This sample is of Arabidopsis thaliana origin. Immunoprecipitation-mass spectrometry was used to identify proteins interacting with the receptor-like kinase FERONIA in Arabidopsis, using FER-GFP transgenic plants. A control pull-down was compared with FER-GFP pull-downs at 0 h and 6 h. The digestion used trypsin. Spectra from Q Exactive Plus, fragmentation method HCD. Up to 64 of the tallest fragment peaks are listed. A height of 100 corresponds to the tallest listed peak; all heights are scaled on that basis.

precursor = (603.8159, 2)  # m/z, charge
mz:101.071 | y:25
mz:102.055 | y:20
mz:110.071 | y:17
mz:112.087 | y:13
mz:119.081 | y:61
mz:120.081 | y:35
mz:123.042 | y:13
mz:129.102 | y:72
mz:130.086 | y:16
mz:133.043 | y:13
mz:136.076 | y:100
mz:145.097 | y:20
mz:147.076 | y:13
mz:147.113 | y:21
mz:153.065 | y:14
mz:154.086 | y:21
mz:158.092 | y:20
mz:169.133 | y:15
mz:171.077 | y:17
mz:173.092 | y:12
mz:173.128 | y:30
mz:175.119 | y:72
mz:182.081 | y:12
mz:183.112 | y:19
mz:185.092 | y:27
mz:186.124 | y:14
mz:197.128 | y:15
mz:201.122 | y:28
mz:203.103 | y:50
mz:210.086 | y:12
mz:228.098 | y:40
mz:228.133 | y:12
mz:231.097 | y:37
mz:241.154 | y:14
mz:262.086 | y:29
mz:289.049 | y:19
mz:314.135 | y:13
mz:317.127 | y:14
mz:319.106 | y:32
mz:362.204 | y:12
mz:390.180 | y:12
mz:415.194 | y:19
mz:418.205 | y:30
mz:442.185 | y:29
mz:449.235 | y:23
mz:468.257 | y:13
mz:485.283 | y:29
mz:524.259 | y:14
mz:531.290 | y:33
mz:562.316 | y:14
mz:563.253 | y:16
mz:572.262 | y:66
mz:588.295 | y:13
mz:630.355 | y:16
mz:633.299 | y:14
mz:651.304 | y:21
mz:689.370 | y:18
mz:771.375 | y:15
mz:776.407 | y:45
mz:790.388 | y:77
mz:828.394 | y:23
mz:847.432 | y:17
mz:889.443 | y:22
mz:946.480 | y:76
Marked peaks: imm E (102.055) | y(1)-H2O (129.102) | y(1)-NH3 (130.086) | y(1) (147.113) | a(2) (203.103) | b(2) (231.097) | b(3)-H2O (314.135) | y(3) (362.204) | y(4) (449.235) | y(5) (562.316) | y(7) (776.407)
Likeliest peptide: TETVDVLSNTK
Reliability: fairly confident
Precursor mass error: +2.7 ppm | Intensity explained: 19% | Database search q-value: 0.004 | Peptide ends: one end was not made by the enzyme | Residues whose order the peaks leave open: T1-E2, T3-V4, D5-V6, N9-T10